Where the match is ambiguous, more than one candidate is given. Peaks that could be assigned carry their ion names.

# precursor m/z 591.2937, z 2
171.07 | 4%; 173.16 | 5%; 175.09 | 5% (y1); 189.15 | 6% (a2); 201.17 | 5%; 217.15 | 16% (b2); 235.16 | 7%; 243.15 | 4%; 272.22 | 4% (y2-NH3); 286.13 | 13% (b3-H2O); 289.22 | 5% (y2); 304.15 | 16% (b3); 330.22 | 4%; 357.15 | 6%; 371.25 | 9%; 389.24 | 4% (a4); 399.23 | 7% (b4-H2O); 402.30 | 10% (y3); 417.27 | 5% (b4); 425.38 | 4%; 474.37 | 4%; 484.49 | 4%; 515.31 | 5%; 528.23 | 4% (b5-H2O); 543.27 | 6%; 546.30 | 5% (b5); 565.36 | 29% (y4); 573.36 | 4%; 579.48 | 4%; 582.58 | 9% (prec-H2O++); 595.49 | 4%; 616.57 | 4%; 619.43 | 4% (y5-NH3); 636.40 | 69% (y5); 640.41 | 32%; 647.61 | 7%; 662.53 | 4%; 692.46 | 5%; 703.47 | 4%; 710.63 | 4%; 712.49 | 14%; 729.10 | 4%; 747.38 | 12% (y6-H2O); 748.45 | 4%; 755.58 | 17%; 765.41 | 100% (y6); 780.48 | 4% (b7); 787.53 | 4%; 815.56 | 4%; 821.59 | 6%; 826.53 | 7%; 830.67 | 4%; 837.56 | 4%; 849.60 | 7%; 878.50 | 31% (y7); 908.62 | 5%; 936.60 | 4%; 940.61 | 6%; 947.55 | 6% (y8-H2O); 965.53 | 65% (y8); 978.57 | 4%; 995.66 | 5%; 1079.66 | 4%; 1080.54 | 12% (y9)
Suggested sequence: TDSLEAYLNR
Reliability: 99%
Other possibilities: nothing close
Intensity explained: 65% | Cleavages seen: 9 of 9 | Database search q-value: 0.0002 | Neutral mass: 1180.573 Da

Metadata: Conditions of this sample: run type: fraction series; organism: Candidatus Nanohaloarchaeum antarcticus with Halorubrum lacusprofundi (enrichment co-culture); material: cells (whole cell protein extract); extract: SDS-PAGE gel slice, in-gel trypsin digest; fraction: gel slice below 52 kDa. Protein cleavage by trypsin. Measurements were performed with Orbitrap Fusion Lumos as the instrument. Fragments were measured at unit resolution, so match them within 0.5 m/z.